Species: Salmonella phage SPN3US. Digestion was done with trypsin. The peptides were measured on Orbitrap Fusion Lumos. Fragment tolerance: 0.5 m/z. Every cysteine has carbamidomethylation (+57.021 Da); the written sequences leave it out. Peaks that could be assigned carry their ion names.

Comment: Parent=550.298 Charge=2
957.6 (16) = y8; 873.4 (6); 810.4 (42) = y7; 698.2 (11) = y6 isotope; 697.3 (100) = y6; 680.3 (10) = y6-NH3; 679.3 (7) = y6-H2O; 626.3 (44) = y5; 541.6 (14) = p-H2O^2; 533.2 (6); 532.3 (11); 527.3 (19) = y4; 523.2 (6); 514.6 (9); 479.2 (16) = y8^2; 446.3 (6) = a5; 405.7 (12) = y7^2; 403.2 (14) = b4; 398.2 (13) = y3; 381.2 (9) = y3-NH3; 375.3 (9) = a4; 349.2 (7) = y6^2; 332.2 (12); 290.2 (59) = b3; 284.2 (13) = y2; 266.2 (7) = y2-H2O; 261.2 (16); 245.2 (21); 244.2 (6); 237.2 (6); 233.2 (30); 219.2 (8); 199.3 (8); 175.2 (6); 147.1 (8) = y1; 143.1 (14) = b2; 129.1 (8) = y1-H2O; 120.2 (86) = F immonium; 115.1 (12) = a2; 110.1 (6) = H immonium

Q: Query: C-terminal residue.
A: Residue: lysine (K).

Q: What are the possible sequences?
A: AAFLAVENHK - very high, 99%

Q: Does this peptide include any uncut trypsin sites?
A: Missed cleavages: none.

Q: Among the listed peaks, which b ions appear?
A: b2, b3 and b4.

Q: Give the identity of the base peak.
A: Peak at m/z 697.3, assigned y6: the last 6 residues (AVENHK), charge 1+.